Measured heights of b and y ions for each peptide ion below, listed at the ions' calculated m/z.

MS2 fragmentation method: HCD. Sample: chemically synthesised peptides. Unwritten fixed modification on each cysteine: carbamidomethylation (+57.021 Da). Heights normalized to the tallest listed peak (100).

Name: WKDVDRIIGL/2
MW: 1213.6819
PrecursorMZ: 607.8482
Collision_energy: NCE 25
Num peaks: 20
132.102 2 y1
189.123 8 y2
302.207 6 y3
315.182 24 b2
430.208 10 b3
457.248 5 b7^2
513.790 60 b8^2
514.809 24 y9^2
529.277 6 b4
542.301 14 b9^2
571.393 8 y5
644.304 6 b5
686.420 13 y6
785.488 14 y7
800.405 2 b6
900.515 100 y8
913.489 8 b7
1026.573 5 b8
1028.610 8 y9
1083.595 1 b9

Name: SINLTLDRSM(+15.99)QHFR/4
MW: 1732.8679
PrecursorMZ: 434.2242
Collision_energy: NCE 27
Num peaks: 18
175.119 5 y1
201.123 14 b2
315.166 2 b3
322.187 1 y2
326.496 1 y7^3
402.533 1 y9^3
436.216 6 y10^3
473.910 7 y11^3
489.240 5 y7^2
511.925 2 y12^3
529.298 5 b5
546.754 10 y8^2
587.305 1 y4
603.296 30 y9^2
653.820 100 y10^2
706.851 1 b12^2
710.362 8 y11^2
767.383 3 y12^2

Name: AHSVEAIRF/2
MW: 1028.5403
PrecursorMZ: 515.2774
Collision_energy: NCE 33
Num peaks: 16
166.086 7 y1
209.103 68 b2
296.135 10 b3
322.187 2 y2
367.713 1 y6^2
395.204 1 b4
432.738 4 b8^2
435.271 1 y3
479.759 22 y8^2
524.246 2 b5
595.283 1 b6
635.351 14 y5
734.420 25 y6
821.452 100 y7
864.469 2 b8
958.510 1 y8

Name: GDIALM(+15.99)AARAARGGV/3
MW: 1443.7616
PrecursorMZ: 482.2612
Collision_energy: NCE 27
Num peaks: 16
118.086 1 y1
173.056 4 b2
232.129 1 y3
286.140 9 b3
343.706 1 y7^2
357.177 4 b4
379.225 2 y8^2
414.744 3 y9^2
459.267 1 y5
470.261 1 b5
488.261 14 y10^2
530.305 1 y6
544.803 54 y11^2
580.322 100 y12^2
636.864 14 y13^2
694.377 1 y14^2

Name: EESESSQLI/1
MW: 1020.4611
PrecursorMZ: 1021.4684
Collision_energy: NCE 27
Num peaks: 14
132.102 16 y1
245.186 11 y2
259.092 19 b2
346.124 28 b3
373.245 23 y3
460.277 10 y4
475.167 32 b4
547.309 12 y5
562.199 34 b5
649.231 13 b6
676.351 6 y6
763.383 8 y7
777.290 74 b7
890.374 100 b8